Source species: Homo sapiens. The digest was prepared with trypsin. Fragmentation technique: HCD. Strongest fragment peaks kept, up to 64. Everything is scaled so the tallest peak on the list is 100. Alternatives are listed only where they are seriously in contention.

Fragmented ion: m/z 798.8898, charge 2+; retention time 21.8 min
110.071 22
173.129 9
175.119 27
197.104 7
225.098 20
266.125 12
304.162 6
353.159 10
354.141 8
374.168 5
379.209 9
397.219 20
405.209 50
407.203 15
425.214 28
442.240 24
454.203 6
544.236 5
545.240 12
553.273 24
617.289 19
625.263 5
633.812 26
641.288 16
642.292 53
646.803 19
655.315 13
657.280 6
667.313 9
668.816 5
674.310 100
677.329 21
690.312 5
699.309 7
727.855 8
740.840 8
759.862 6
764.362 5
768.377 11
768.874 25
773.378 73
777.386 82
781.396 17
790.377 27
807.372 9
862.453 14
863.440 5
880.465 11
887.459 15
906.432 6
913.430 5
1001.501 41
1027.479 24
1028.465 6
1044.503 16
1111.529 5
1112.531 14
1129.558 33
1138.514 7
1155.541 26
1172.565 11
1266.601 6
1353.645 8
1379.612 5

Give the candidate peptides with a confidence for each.
VTSHQNR(+0.98)VGPDTER
Confidence in the match: 0.90
Other possibilities: VTSHQN(+0.98)RVGPDTER [0.05]
The doubt is over which residue is modified.

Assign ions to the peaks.
  110.071 imm H
  173.129 a2
  175.119 y1
  197.104 internal-SH-CO
  225.098 internal-SH
  266.125 internal-HQ
  304.162 y2
  353.159 internal-SHQ
  397.219 a4
  405.209 y3
  407.203 b4-H2O
  425.214 b4
  454.203 internal-TSHQ
  553.273 b5
  617.289 y5
  646.803 y11-NH3++
  655.315 y11++
  657.280 y6-NH3
  667.313 b6
  674.310 y6
  690.312 y12-NH3++
  740.840 y13-NH3++
  773.378 y7
  790.377 precursor-NH3++
  807.372 b7-NH3
  913.430 y8-NH3
  1027.479 y9-NH3
  1044.503 y9
  1155.541 y10-NH3
  1172.565 y10